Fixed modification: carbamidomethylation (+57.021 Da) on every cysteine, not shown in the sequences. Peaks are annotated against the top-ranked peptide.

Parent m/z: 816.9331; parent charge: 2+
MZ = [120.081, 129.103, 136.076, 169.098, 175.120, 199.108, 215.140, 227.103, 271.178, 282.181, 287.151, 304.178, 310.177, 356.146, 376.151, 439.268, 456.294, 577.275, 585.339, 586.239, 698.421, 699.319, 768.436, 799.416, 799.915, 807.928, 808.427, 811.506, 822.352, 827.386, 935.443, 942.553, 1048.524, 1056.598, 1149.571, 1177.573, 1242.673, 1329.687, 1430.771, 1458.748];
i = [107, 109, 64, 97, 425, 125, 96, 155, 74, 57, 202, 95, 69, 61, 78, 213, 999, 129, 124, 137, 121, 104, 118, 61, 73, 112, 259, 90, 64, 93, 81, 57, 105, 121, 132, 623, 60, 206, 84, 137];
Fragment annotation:
| m/z | ion |
|---|---|
| 456.294 | y4 |
| 1177.573 | b10 |
| 175.120 | y1 |
| 808.427 | p-NH3++ |
| 439.268 | y4-NH3 |
| 1329.687 | y12 |
| 287.151 | b2-NH3 |
| 227.103 | int EP |
| 1458.748 | b13 |
| 1149.571 | a10 |
| 577.275 | b5 |
| 199.108 | int EP-CO |
| 585.339 | y5 |
| 1056.598 | y9 |
| 698.421 | y6 |
| 807.928 | p-H2O++ |
| 120.081 | immonium F |
| 1048.524 | b9 |
| 169.098 | int PA |
| 304.178 | b2 |
| 811.506 | y7 |
| 935.443 | b8 |
| 271.178 | y2-NH3 |
| 822.352 | b7 |
| 282.181 | int PAL |
| 942.553 | y8 |
Leading candidate: FRSGENMLLEPALR (secure)
Calculated monoisotopic mass: 1631.8454 Da
Explained intensity: 80%
Bonds covered: 8 of 13
Protein's organism: Homo sapiens
Observed mass: 1631.852 Da

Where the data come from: The sample derives from Homo sapiens. Enzyme used for proteolysis: trypsin. How were the ions fragmented? By HCD.